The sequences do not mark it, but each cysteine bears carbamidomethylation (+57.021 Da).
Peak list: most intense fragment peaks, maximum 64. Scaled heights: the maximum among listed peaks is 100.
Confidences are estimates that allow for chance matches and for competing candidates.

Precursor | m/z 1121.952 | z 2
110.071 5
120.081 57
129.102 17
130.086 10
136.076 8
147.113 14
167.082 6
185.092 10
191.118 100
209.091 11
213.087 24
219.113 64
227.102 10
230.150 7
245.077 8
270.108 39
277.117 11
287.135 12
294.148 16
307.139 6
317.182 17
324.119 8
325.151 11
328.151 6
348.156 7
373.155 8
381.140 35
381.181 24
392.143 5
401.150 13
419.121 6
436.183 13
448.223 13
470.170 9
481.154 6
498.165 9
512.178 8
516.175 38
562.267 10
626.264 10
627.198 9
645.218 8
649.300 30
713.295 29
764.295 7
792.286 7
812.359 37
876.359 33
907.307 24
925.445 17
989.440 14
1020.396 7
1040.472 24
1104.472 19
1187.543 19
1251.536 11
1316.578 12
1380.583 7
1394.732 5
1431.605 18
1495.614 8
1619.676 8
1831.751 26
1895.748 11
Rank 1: AFEPDGMDEFDIYSNMSM(+15.99)K (secure)
Mods: oxidation on M18
Intensity explained: 81%
Bond coverage: 13 of 18
Fragment assignments:
- immonium F, 120.081
- y1-H2O, 129.102
- y1-NH3, 130.086
- immonium Y, 136.076
- y1, 147.113
- int. PD-CO, 185.092
- a2, 191.118
- int. EP-H2O, 209.091
- int. PD, 213.087
- b2, 219.113
- int. EP, 227.102
- y2-CH4SO, 230.150
- int. DE, 245.077
- int. PDG, 270.108
- int. FE, 277.117
- y2, 294.148
- y3-CH4SO, 317.182
- b3, 348.156
- y3, 381.181
- int. DEF, 392.143
- int. PDGM, 401.150
- int. DGMD, 419.121
- y4-CH4SO, 448.223
- int. PDGMD, 516.175
- y5-CH4SO, 562.267
- y5, 626.264
- int. PDGMDE, 645.218
- y6-CH4SO, 649.300
- y6, 713.295
- y7-CH4SO, 812.359
- y7, 876.359
- y8-CH4SO, 925.445
- y8, 989.440
- y9-CH4SO, 1040.472
- y9, 1104.472
- y10-CH4SO, 1187.543
- y10, 1251.536
- y11-CH4SO, 1316.578
- y11, 1380.583
- y12-CH4SO, 1431.605
- y12, 1495.614
- y14-CH4SO, 1619.676
- y16-CH4SO, 1831.751
- y16, 1895.748

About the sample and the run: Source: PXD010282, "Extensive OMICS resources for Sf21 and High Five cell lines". Organisms in this study: Spodoptera frugiperda and Trichoplusia ni. Sample details: strain: Sf21; material: cells; extract: tryptic peptides, high pH reversed-phase prefractionated; method: MaxQuant Andromeda peak list, HCD FTMS. Proteolytic enzyme: trypsin. Processing: isotope clusters collapsed and converted to charge 1; other peaks left as measured.